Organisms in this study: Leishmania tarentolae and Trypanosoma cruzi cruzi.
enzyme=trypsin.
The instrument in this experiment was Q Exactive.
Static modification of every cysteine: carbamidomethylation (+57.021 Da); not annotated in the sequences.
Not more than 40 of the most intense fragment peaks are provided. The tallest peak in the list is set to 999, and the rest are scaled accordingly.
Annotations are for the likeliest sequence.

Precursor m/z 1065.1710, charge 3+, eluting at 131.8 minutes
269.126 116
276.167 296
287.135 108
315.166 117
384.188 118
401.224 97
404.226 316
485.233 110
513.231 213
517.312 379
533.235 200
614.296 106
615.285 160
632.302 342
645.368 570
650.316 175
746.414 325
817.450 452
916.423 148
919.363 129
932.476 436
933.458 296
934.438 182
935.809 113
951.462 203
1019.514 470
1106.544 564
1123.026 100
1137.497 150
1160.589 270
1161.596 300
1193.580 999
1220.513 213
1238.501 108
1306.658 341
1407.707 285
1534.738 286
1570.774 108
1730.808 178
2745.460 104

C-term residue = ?
R, arginine.

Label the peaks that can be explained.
{"y2": 276.167, "y3": 404.226, "y4": 517.312, "y6": 645.368, "y7": 746.414, "y8": 817.450, "y9": 932.476, "y10": 1019.514, "y11": 1106.544, "y12": 1193.580, "y13": 1306.658, "y14": 1407.707, "y15": 1570.774, "y16": 1730.808, "b3": 315.166, "b6": 650.316, "b9": 951.462, "b4-18": 384.188, "b5-18": 485.233, "b6-18": 632.302, "b9-18": 933.458, "b9-17": 934.438, "ANT-18 internal": 269.126, "ANT internal": 287.135, "PANTE internal": 513.231}

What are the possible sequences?
- VNTSTFPGFPANTECYTLSSSDATGALQTR [highly likely]

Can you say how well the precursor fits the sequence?
The calculated m/z equals 1065.1629; accordingly, the error equals +7.6 ppm.

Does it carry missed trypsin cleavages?
It has none.

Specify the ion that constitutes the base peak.
The peak at m/z 1193.580 is assigned to y12, which represents the last 12 residues (SSSDATGALQTR), charge 1+.